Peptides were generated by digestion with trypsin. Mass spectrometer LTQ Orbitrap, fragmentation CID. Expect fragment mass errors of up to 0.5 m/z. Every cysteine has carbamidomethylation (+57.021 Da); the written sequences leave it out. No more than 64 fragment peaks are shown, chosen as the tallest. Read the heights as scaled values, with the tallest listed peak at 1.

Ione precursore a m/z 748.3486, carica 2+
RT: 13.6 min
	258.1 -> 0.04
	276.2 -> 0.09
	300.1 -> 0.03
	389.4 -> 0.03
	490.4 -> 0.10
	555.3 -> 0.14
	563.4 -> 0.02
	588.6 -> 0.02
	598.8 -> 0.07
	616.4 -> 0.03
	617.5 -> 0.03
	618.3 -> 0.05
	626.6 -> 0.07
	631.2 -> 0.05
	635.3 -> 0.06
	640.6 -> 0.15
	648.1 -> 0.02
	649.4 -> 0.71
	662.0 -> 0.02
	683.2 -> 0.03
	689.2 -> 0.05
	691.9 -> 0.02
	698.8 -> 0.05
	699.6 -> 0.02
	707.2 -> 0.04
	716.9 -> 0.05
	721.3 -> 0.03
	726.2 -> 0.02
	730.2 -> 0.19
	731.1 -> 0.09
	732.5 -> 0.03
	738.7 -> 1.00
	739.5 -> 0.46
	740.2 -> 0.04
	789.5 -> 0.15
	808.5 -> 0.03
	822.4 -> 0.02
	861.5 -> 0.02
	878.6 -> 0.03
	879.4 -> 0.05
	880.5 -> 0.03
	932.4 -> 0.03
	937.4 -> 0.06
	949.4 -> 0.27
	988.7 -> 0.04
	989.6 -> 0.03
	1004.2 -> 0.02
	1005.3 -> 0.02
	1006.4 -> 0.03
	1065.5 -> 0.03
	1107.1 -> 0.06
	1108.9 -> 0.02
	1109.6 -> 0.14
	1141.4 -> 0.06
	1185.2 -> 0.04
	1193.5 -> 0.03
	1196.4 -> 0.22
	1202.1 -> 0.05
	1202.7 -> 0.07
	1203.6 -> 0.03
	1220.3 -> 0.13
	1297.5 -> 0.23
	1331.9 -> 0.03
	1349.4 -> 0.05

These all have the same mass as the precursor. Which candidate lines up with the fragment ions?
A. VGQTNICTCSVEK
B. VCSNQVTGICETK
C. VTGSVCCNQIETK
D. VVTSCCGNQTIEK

Option D, VVTSCCGNQTIEK. A count of matched b and y ions gives 5 for A, 6 for B, 9 for C and 21 for D.

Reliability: 99%
Assigned peaks: y_2-H2O at 258.1 | y_2 at 276.2 | b_3 at 300.1 | y_4 at 490.4 | y_9^2 at 555.3 | y_10^2 at 598.8 | y_5 at 618.3 | y_11-H2O^2 at 640.6 | y_11^2 at 649.4 | b_6-H2O at 689.2 | y_12^2 at 698.8 | b_6 at 707.2 | y_7 at 789.5 | y_8-NH3 at 932.4 | y_8 at 949.4 | b_9 at 1006.4 | y_9 at 1109.6 | y_10 at 1196.4 | b_11 at 1220.3 | y_11 at 1297.5